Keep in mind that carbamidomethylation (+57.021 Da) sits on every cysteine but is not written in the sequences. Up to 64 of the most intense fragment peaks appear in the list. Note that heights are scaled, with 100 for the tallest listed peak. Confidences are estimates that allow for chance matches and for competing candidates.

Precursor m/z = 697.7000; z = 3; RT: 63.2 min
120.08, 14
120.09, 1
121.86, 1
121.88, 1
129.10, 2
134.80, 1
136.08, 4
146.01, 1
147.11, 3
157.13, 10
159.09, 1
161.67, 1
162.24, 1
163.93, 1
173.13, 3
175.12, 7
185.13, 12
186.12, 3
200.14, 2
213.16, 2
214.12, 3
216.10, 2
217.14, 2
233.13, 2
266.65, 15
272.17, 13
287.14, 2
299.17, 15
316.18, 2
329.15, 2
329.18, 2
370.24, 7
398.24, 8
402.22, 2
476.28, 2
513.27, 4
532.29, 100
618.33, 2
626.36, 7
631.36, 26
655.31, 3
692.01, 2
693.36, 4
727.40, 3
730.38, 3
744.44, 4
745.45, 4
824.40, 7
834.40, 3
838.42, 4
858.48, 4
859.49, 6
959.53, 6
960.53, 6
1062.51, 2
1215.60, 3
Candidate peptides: {"ALNVDLTEFQ(deam)TNLVPYPR": "75%", "ALNVDLTEFQTNLVPYPR selected as M+1": "25%"}
The 1 Da shift has two readings: isotope or deamidation.
Neutral mass: 2090.078 Da
Peak identities (first sequence): 120.08 immonium F; 136.08 immonium Y; 157.13 a2; 175.12 y1; 185.13 b2; 186.12 internal-NV-CO; 213.16 internal-LV; 214.12 internal-NV; 216.10 internal-TN; 266.65 y4^2; 272.17 y2; 299.17 b3; 316.18 y5^2; 329.15 internal-NVD; 329.18 internal-TNL; 370.24 a4; 398.24 b4; 513.27 b5; 532.29 y4; 618.33 y10^2; 626.36 b6; 631.36 y5; 692.01 precursor-NH3^3; 727.40 b7; 744.44 y6; 858.48 y7; 959.53 y8; 1215.60 b11-H2O

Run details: The sample comes from Homo sapiens. The fragments were produced by HCD.